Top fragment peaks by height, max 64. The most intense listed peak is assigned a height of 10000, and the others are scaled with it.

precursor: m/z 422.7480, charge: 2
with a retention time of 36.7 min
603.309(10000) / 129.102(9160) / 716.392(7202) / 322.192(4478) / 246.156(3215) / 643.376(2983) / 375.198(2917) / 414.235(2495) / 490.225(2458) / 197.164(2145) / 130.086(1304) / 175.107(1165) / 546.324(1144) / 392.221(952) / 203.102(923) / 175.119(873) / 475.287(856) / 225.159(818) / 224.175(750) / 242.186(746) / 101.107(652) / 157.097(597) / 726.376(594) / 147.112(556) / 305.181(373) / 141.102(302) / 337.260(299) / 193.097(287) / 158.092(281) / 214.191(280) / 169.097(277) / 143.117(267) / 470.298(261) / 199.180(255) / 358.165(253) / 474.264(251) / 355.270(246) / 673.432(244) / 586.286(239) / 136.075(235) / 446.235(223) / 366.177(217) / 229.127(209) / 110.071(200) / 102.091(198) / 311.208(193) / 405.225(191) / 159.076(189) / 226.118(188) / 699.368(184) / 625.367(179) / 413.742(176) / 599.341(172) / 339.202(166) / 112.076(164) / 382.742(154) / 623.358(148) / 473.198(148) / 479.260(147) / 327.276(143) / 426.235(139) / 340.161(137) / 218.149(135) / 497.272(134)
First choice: KLLDEAR
Certainty: 0.99
PTMs: none
Formula: C36H65N11O12
Error: +0.0 ppm
Share of listed intensity explained: 52%
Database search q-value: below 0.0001
Taxon: [Clostridium] asparagiforme
Precursor neutral mass: 843.481 Da
Fragment ions: 175.119: y1, 246.156: y2, 375.198: y3, 490.225: y4, 603.309: y5, 716.392: y6, 242.186: b2, 355.270: b3, 470.298: b4, 599.341: b5, 158.092: y1-NH3, 229.127: y2-NH3, 473.198: y4-NH3, 586.286: y5-NH3, 699.368: y6-NH3, 224.175: b2-H2O, 225.159: b2-NH3, 337.260: b3-H2O, 101.107: a1, 214.191: a2, 327.276: a3, 413.742: prec-H2O++, 414.235: prec-NH3++
Likely interfering peptide: TTPAGLSAK (2+, m/z 423.24): 147.112: y1, 203.102: b2, 218.149: y2, 305.181: y3, 475.287: y5, 546.324: y6, 643.376: y7

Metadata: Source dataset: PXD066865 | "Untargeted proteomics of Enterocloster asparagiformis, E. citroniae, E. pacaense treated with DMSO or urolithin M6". Recorded for this sample: material: cell lysate; treatment: vehicle (DMSO); time: 4 h. Proteins were digested with trypsin. Instrument of acquisition: Orbitrap Fusion.